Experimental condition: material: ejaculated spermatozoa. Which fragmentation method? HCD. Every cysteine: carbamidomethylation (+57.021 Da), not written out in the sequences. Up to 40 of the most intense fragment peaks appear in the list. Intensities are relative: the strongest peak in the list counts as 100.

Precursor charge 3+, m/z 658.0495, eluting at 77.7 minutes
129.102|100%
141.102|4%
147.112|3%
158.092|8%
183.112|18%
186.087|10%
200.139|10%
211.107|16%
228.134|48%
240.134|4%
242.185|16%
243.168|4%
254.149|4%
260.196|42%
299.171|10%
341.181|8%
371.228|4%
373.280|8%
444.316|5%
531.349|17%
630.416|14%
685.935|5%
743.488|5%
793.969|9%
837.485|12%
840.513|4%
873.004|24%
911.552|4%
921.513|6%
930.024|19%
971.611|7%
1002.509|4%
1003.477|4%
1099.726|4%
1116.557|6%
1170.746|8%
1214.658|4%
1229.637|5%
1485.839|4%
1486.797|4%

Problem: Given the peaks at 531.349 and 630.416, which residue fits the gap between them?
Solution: Measured gap 99.067 versus residue mass 99.068: a match to valine (V).

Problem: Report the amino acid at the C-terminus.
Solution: L/I, that is, leucine or isoleucine.

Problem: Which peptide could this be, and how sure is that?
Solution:
1. INASTDSLAKDLIVSALKL [0.99]

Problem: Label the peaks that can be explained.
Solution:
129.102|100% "?"
141.102|4% "?"
147.112|3% "?"
158.092|8% "int(NA-CO)"
183.112|18% "?"
186.087|10% "int(NA)"
200.139|10% "a2"
211.107|16% "b2-NH3"
228.134|48% "b2"
240.134|4% "?"
242.185|16% "y2-H2O"
243.168|4% "y2-NH3"
254.149|4% "?"
260.196|42% "y2"
299.171|10% "b3"
341.181|8% "?"
371.228|4% "int(IVSA)"
373.280|8% "y3"
444.316|5% "y4"
531.349|17% "y5"
630.416|14% "y6"
685.935|5% "y13(2+)"
743.488|5% "?"
793.969|9% "y15(2+)"
837.485|12% "y16(2+)"
840.513|4% "?"
873.004|24% "y17(2+)"
911.552|4% "?"
921.513|6% "y18-NH3(2+)"
930.024|19% "y18(2+)"
971.611|7% "y9"
1002.509|4% "?"
1003.477|4% "?"
1099.726|4% "?"
1116.557|6% "b11"
1170.746|8% "y11"
1214.658|4% "?"
1229.637|5% "b12"
1485.839|4% "?"
1486.797|4% "?"

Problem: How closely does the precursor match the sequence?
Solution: m/z calculated: 658.0490. Resulting error: +0.7 ppm.

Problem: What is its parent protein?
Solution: A-kinase anchor protein 4 (AKAP4, Q5JQC9), residues 533 to 551.

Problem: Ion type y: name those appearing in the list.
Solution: y2, y3, y4, y5, y6, y9, y11, y13, y15, y16, y17 and y18.

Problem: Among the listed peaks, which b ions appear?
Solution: b2, b3, b11 and b12.